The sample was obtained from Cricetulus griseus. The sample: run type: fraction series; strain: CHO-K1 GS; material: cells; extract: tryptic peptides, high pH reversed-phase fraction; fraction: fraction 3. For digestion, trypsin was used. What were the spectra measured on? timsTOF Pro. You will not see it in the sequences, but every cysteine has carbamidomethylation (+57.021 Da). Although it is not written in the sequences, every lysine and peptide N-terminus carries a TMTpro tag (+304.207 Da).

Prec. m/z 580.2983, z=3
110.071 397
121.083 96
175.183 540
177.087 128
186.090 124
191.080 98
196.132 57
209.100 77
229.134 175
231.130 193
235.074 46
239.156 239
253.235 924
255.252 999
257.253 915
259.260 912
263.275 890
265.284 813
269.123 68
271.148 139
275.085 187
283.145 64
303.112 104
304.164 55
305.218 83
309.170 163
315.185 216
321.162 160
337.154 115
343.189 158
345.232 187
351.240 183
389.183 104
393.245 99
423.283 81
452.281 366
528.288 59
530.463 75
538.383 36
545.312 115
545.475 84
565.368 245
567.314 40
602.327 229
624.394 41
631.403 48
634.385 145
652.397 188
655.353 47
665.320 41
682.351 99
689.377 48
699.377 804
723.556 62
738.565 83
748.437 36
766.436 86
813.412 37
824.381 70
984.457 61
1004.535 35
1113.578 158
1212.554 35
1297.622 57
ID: FLSNCNPGQLER
Reliability: 0.99
Lower-ranked matches: none close
Mods: only the fixed ones | Molecular formula: C68[13C]7H120N20[15N]2O23S | Calculated monoisotopic mass: 1737.8793 Da | Bond coverage: 9 of 11 | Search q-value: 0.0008
What each peak is:
| m/z | ion |
|---|---|
| 304.16 | y2 +ER |
| 545.31 | y4 +QL |
| 602.33 | y5 +G |
| 699.38 | y6 +P |
| 813.41 | y7 +N |
| 452.28 | b1 +F |
| 565.37 | b2 +L |
| 652.40 | b3 +S |
| 766.44 | b4 +N |
| 528.29 | y4-NH3 |
| 682.35 | y6-NH3 |
| 634.39 | b3-H2O |
| 748.44 | b4-H2O |
| 624.39 | a3 |